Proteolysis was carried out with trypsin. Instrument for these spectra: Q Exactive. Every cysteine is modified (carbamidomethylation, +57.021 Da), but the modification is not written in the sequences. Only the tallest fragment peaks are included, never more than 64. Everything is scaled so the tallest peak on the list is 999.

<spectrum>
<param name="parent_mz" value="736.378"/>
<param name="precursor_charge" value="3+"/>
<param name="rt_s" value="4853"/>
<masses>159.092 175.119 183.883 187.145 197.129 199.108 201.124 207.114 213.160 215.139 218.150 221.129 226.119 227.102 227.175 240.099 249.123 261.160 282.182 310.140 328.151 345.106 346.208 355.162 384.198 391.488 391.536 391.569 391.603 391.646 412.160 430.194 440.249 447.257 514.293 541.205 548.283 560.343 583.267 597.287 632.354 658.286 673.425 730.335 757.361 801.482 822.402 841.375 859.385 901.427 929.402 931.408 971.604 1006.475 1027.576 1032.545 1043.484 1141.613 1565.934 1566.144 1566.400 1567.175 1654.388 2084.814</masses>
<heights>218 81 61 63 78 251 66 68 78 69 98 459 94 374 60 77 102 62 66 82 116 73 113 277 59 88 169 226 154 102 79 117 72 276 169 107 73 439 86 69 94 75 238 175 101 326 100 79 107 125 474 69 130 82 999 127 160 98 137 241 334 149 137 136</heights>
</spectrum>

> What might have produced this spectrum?
TFQGGWELFNPEQILTQAK (firm, 99%)

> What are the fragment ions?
[(1027.576, "y9+"), (221.129, "a2+"), (560.343, "y5+"), (801.482, "y7+"), (355.162, "internal-PEQ"), (447.257, "y4+"), (673.425, "y6+"), (159.092, "immonium W"), (514.293, "y9++"), (901.427, "b8-H2O+"), (346.208, "y3+"), (249.123, "b2+"), (218.150, "y2+"), (1141.613, "y10+"), (201.124, "y2-NH3+")]

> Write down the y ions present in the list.
y2, y3, y4, y5, y6, y7, y9 and y10.

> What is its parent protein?
TldD/PmbA family protein (FUT82_12645, A0A0B7GX77, Treponema phagedenis), residues 198 to 216.

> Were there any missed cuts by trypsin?
Missed cleavages: none.